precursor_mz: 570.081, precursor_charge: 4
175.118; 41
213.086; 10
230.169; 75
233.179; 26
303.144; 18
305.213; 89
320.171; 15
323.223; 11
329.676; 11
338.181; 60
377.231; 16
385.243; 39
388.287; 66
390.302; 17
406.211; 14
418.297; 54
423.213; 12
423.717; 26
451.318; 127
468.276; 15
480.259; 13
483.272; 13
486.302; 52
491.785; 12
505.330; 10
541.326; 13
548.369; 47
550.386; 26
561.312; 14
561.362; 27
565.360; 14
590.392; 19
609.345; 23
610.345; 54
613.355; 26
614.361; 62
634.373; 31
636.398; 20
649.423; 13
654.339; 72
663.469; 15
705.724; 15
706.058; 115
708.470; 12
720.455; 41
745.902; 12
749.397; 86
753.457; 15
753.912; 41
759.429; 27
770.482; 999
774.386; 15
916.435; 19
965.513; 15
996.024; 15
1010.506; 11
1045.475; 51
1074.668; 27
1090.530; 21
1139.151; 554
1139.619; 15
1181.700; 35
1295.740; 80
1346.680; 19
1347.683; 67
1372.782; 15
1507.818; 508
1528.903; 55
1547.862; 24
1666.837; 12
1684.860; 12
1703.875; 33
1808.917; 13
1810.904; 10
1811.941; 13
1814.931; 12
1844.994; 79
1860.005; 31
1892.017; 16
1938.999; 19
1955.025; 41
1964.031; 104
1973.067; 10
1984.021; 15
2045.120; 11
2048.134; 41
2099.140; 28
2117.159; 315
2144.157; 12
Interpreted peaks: 451.32 is y1 +K[+304.2071]; 770.48 is y3 +YR; 491.79 is y5++ +PD; 1528.90 is y7 +K[+304.2071]N; 1860.01 is y10 +SED; 418.30 is b1 +[+304.2071]-I; 505.33 is b2 +S; 634.37 is b3 +E; 749.40 is b4 +D; 1181.70 is b5 +K[+304.2071]; 1295.74 is b6 +N; 1507.82 is b8 +PD; 590.39 is y2-NH3; 753.46 is y3-NH3; 377.23 is y3-NH3++; 483.27 is y5-NH3++; 745.90 is b8-NH3++; 390.30 is a1; 1139.15 is precursor++; 213.09 is int(PD); 320.17 is int(YR); 759.43 is int(DK[+304.2071]NP); 305.21 is tag ion
Call: [+304.2071]-ISEDK[+304.2071]NPDYRK[+304.2071] (99%)
Molecular formula: C82[13C]21H168N20[15N]6O30 | Bond coverage: 8 of 10 | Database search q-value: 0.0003 | Order taken from the database: P7-D8, Y9-R10

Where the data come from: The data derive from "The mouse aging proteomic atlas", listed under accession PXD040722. The sample is from Mus musculus. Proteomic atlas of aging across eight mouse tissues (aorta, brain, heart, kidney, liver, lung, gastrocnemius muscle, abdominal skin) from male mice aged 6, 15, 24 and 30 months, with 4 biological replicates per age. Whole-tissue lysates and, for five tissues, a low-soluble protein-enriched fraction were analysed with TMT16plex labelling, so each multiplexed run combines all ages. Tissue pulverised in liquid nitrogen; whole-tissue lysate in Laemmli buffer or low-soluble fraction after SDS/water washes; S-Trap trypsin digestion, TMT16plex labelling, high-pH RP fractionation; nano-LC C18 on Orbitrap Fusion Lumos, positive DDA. The sample: strain: C57BL/6J; genotype: wild type; mixed in run: ages 6, 15, 24 and 30 months. The digestion used trypsin. Measured on Orbitrap Fusion Lumos.